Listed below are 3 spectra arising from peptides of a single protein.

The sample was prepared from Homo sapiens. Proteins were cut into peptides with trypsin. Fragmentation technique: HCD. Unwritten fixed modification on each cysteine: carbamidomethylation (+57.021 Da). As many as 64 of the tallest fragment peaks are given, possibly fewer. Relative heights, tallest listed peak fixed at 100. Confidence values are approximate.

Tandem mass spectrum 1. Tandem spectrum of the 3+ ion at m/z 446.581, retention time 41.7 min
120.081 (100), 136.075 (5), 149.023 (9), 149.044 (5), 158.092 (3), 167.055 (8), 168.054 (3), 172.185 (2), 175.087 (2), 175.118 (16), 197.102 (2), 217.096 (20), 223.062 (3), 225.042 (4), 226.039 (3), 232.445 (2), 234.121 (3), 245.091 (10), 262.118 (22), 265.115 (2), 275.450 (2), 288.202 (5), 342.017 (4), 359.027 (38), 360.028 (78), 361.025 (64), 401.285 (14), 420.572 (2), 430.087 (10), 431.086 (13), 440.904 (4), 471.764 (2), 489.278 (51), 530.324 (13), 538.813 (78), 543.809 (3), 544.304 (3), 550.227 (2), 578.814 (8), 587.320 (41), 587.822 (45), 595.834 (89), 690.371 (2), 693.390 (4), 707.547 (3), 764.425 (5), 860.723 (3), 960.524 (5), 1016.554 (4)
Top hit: FNVGRAYELLR, confident
Explained peaks: 175.118 is y1 | 288.202 is y2 | 401.285 is y3 | 530.324 is y4 | 693.390 is y5 | 764.425 is y6 | 489.278 is y8^2+ | 538.813 is y9^2+ | 595.834 is y10^2+ | 262.118 is b2 | 158.092 is y1-17 | 960.524 is y8-17 | 587.320 is y10-17^2+ | 245.091 is b2-17 | 234.121 is a2 | 440.904 is precursor-17^3+ | 120.081 is F immonium | 136.075 is Y immonium | 587.822 is y10-17^2+ iso1

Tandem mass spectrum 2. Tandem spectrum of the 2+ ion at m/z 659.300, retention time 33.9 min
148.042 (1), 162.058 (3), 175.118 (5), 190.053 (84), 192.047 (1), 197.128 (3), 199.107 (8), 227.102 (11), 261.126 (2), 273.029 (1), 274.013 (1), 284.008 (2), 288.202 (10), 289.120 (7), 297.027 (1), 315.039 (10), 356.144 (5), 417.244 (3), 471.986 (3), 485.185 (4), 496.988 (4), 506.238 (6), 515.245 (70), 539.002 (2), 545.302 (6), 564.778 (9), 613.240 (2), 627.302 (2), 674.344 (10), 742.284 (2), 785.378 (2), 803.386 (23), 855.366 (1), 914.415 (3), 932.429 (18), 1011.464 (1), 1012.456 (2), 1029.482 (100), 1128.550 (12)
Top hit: (ac)-M(ox)VPEEEQELR, confident
Explained peaks: 175.118 is y1 | 288.202 is y2 | 417.244 is y3 | 545.302 is y4 | 674.344 is y5 | 803.386 is y6 | 932.429 is y7 | 1029.482 is y8 | 515.245 is y8^2+ | 1128.550 is y9 | 564.778 is y9^2+ | 190.053 is b1 | 289.120 is b2 | 785.378 is y6-18 | 914.415 is y7-18 | 1011.464 is y8-18 | 1012.456 is y8-17 | 506.238 is y8-18^2+ | 162.058 is a1 | 261.126 is a2 | 627.302 is precursor-64^2+ | 197.128 is internal VP | 199.107 is internal PE-28 | 227.102 is internal PE | 356.144 is internal PEE | 485.185 is internal PEEE | 742.284 is internal PEEEQE

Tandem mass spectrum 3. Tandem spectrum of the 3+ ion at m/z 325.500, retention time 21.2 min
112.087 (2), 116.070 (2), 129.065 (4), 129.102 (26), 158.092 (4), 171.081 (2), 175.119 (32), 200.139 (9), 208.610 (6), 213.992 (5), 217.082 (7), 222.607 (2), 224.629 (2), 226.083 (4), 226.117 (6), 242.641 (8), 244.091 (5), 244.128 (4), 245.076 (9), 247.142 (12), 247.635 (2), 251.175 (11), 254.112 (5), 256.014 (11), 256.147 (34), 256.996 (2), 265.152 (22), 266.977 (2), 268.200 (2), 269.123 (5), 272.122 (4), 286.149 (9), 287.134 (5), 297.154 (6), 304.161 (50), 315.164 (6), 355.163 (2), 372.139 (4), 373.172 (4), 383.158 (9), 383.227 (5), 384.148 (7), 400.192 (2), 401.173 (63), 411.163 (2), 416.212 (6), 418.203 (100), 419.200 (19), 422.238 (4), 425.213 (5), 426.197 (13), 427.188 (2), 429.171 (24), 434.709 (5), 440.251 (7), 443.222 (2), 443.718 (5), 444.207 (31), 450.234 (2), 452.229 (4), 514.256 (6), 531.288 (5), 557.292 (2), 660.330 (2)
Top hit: AKDELNER, confident
Explained peaks: 175.119 is y1 | 304.161 is y2 | 418.203 is y3 | 531.288 is y4 | 660.330 is y5 | 452.229 is y7^2+ | 200.139 is b2 | 315.164 is b3 | 444.207 is b4 | 222.607 is b4^2+ | 557.292 is b5 | 158.092 is y1-17 | 286.149 is y2-18 | 287.134 is y2-17 | 400.192 is y3-18 | 401.173 is y3-17 | 514.256 is y4-17 | 443.222 is y7-18^2+ | 443.718 is y7-17^2+ | 297.154 is b3-18 | 426.197 is b4-18 | 416.212 is a4 | 217.082 is internal DE-28 | 226.083 is internal NE-18 | 244.091 is internal NE | 244.128 is internal KD | 245.076 is internal DE | 355.163 is internal KDE-18 | 373.172 is internal KDE | 112.087 is R-17 immonium

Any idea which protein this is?
Retinaldehyde-binding protein 1 (RLBP1, P12271).

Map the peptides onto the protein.
MVPEEEQELR (10-19), AKDELNER (48-55), FNVGRAYELLR (105-115).

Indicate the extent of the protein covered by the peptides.
Out of 317 residues, 29; that is 9%.